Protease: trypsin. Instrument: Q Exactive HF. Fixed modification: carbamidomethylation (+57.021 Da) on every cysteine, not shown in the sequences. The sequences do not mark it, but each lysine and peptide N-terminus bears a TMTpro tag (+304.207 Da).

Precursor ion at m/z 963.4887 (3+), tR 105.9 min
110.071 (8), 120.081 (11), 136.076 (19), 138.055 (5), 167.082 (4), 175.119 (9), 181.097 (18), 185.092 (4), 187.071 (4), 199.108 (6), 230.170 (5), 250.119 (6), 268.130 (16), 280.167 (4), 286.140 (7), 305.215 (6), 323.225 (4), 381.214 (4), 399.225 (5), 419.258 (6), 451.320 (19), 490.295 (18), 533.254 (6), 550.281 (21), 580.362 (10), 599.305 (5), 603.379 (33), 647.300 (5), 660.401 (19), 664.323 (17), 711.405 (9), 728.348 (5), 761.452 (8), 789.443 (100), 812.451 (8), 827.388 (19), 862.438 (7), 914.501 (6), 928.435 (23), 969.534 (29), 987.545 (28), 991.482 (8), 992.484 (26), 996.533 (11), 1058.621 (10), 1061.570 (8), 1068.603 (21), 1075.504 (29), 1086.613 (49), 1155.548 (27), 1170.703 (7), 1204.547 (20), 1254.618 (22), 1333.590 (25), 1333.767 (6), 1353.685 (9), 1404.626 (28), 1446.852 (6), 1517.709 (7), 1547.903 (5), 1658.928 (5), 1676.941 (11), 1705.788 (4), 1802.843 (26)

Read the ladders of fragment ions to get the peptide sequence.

Precursor at m/z 963.4887 and 3+, hence neutral mass 2887.444 Da.

With water plus a proton (19.018) as the starting point, the y ladder from the C-terminus reads:
y1 175.119: +156.101 = R
y? 550.281: +375.162 = an unread stretch
y? 664.323: +114.042 = N
y? 827.388: +163.065 = Y
y? 928.435: +101.047 = T
y? 1075.504: +147.069 = F
y? 1204.547: +129.043 = E
y? 1333.590: +129.043 = E
y? 1404.626: +71.036 = A
y? 1517.709: +113.083 = L/I
y? 1705.788: +188.079 = maybe G + M, or S + T; order not shown
y? 1802.843: +97.055 = P
Between the last y ion and the whole peptide (MH+): 1085.61 = an unread stretch

Here is the b series, read from the N-terminus and starting from a proton (1.007):
b1 419.258: +418.251 = N with the terminal +304.21
b2 490.295: +71.037 = A
b3 603.379: +113.084 = L/I
b4 660.401: +57.022 = G
b5 789.443: +129.042 = E
b7 987.545: +198.102 = maybe P + T; order not shown
b8 1086.613: +99.068 = V

Putting the steps together: NALGE[198.102]VP[188.079]LAEEFTYN[375.162]R. This is not a full sequence. Each L may be isoleucine.

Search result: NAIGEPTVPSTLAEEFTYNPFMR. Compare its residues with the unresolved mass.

- PT: calculated 198.100, observed 198.102
- ST: calculated 188.080, observed 188.079
- PFM: calculated 375.162, observed 375.162
Total: 2887.439 Da calculated, 2887.444 Da from the precursor.

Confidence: confident
Assignments: F immonium 120.081, Y immonium 136.076, internal PS-18 167.082, y1 175.119, internal PT-18 181.097, internal PS 185.092, internal GE 187.071, internal PT 199.108, internal PST-18 268.130, internal PST 286.140, tag ion 305.215, internal PSTL 399.225, b1 419.258, b2 490.295, y4-17 533.254, y4 550.281, internal PSTLAE 599.305, b3 603.379, y5-17 647.300, b4 660.401, y5 664.323, a5 761.452, b5 789.443, y6 827.388, y7 928.435, b7-18 969.534, b7 987.545, a8 1058.621, b8-18 1068.603, y8 1075.504, b8 1086.613, y9 1204.547, y10 1333.590, y11 1404.626, y12 1517.709, y14 1705.788, y15 1802.843